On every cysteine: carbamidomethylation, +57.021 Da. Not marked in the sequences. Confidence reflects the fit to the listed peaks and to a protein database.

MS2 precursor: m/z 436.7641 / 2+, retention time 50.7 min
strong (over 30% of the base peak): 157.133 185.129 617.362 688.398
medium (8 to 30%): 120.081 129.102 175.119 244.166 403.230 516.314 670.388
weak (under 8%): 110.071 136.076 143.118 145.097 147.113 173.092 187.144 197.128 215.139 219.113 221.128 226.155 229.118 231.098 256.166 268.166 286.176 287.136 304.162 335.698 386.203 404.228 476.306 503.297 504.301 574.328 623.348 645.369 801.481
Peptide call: ALATLVER
Reliability: 0.99
Mods: none; Calculated monoisotopic mass: 871.5127 Da; Explained intensity: 81%; Backbone bonds with an ion: 7 of 7; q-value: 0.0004; Protein match: Segregation and condensation protein B (scpB, A0A857DIY1); Protein positions: 122-129; Species: Dehalobacter restrictus; Observed mass: 871.514 Da; Order not fixed by the main ion series: none
Identified fragments: 175.12 -> y1; 304.16 -> y2; 403.23 -> y3; 516.31 -> y4; 617.36 -> y5; 688.40 -> y6; 801.48 -> y7; 185.13 -> b2; 256.17 -> b3; 287.14 -> y2-NH3; 386.20 -> y3-NH3; 670.39 -> y6-H2O; 335.70 -> y6-H2O++; 157.13 -> a2; 145.10 -> int. AT-CO; 173.09 -> int. AT; 187.14 -> int. TL-CO; 197.13 -> int. TL-H2O; 215.14 -> int. TL; 229.12 -> int. VE; 268.17 -> int. LAT-H2O; 286.18 -> int. LAT

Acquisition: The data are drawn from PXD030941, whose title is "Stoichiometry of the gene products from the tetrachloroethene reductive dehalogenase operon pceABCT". Biological source: Dehalobacter restrictus. The sample was digested using trypsin. Setup: Orbitrap Exploris 480, HCD.